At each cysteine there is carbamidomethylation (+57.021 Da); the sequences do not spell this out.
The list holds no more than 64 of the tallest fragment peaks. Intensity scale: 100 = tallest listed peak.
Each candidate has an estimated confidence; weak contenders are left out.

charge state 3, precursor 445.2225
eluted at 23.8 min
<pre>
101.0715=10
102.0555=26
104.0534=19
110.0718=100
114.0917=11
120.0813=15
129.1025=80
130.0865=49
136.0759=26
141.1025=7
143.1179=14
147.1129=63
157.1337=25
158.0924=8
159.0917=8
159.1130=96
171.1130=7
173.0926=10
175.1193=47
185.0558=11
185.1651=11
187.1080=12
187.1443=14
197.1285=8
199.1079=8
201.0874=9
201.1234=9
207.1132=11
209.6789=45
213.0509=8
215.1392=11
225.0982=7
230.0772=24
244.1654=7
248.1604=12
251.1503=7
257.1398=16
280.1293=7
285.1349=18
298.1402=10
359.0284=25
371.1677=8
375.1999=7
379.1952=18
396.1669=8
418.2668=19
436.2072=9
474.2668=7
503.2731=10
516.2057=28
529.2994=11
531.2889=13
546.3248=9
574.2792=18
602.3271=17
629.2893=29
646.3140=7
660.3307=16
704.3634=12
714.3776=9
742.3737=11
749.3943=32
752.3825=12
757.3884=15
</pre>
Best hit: SVSSSHFQVAER (confidence 99%)
Modified residues: none; Theoretical neutral mass: 1332.6422 Da; Error: +2.6 ppm; Cleavages seen: 6 of 11; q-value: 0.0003; Observed mass: 1332.646 Da
Marked peaks:
* 101.0715 = Q immonium
* 102.0555 = E immonium
* 110.0718 = H immonium
* 120.0813 = F immonium
* 158.0924 = y1-NH3
* 159.1130 = a2
* 175.1193 = y1
* 187.1080 = b2
* 375.1999 = y3
* 474.2668 = y4
* 574.2792 = y10^2
* 602.3271 = y5
* 749.3943 = y6

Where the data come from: The sample was prepared from Macrostomum lignano. Experimental condition: strain: DV1; material: tail tissue; extract: deglycosylated. The protease here was trypsin. How were the spectra acquired? On Q Exactive, using HCD.